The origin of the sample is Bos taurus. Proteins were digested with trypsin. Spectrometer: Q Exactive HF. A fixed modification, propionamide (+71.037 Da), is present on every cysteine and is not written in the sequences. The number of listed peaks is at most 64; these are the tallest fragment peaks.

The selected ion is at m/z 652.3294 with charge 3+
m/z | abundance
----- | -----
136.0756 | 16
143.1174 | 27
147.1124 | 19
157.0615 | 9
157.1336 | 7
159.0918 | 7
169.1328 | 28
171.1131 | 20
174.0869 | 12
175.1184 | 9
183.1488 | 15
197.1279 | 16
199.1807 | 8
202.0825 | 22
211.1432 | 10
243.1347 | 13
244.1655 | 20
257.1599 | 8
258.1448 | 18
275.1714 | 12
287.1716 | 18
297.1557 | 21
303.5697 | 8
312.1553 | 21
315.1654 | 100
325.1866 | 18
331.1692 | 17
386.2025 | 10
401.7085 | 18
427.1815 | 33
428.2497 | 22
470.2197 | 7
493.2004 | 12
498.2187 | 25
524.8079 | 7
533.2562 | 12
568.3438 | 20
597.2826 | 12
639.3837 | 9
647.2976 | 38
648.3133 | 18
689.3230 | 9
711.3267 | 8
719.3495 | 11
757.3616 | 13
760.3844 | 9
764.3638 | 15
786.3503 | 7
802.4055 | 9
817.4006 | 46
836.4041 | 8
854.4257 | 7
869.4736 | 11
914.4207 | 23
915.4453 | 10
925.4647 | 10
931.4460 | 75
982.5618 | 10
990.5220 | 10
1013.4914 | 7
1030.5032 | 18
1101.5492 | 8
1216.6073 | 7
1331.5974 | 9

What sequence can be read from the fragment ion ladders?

From precursor m/z 652.3294 and charge 3+, the neutral mass comes to 1953.966 Da.

y fragments, read from the C-terminus, starting with one water and one proton (19.018):
y1 147.1124: +128.0946 = K
y2 275.1714: +128.0590 = Q
y4 533.2562: +258.0848 = a gap consistent with E + E
y5 647.2976: +114.0414 = N
y6 760.3844: +113.0868 = L/I
y7 817.4006: +57.0162 = G
y8 931.4460: +114.0454 = N
y9 1030.5032: +99.0572 = V
y10 1101.5492: +71.0460 = A
y12 1331.5974: +230.0482 = a gap consistent with D + D
Last y ion to MH+: 623.38 = a gap that this step does not resolve

b ladder, read from the N-terminal end, beginning with a proton (1.007):
b2 202.0825: +201.0752 = a gap, perhaps N + S
b3 315.1654: +113.0829 = L/I
b4 428.2497: +113.0843 = L/I
b? 854.4257: +426.1760 = a gap that this step does not resolve
b? 925.4647: +71.0390 = A

b 428.2497 plus y 1331.5974 differs from the neutral mass plus two protons by 196.13 = a gap, perhaps P + V

Together the steps give {201.0752}LL{196.13}{230.0482}AVNGLN{258.0848}QK, with each open stretch written as its mass. L = Leu or Ile.

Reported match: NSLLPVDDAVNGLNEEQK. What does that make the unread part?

- NS: calculated 201.075, observed 201.0752
- PV: calculated 196.121, observed 196.13
- DD: calculated 230.054, observed 230.0482
- EE: calculated 258.085, observed 258.0848
The peptide's calculated mass is 1953.964 Da.

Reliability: very strong, 99%
Fragment ions: int(AV-CO) (143.1174), y1 (147.1124), int(PV-CO) (169.1328), int(AV) (171.1131), a2 (174.0869), int(LP-CO) (183.1488), int(PV) (197.1279), b2 (202.0825), int(LP) (211.1432), y2-H2O (257.1599), y2-NH3 (258.1448), y2 (275.1714), a3 (287.1716), b3-H2O (297.1557), int(PVD) (312.1553), b3 (315.1654), y3-H2O (386.2025), int(PVDD) (427.1815), b4 (428.2497), int(PVDDA) (498.2187), y4 (533.2562), int(PVDDAV) (597.2826), y5 (647.2976), y6 (760.3844), y14^2 (764.3638), y7 (817.4006), b8-H2O (836.4041), b8 (854.4257), y8-NH3 (914.4207), b9 (925.4647), y8 (931.4460), y9-NH3 (1013.4914), y9 (1030.5032), y10 (1101.5492), y12 (1331.5974)